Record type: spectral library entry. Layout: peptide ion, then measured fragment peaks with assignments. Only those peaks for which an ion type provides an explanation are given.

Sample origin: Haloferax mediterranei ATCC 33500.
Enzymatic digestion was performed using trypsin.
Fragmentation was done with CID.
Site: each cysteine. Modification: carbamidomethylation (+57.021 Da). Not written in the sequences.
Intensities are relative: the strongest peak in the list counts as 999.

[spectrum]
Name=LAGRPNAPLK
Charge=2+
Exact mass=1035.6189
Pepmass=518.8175
m/z	Relative intensity	Ion
70.064	999	immonium P
84.079	716	immonium K-NH3
86.095	601	immonium L/I
147.112	394	y1
652.391	368	a7
340.695	336	b7²⁺
680.386	326	b7
890.515	252	b9
862.523	210	a9
777.425	190	b8
130.087	173	y1-NH3
609.348	172	b6
639.373	143	y6
398.253	127	b4
389.218	125	b8²⁺
242.145	120	b3
357.251	105	y3
778.458	100	y7-NH3
211.144	93	int(PL)
260.201	93	y2
157.132	85	a2
Match probability: 98%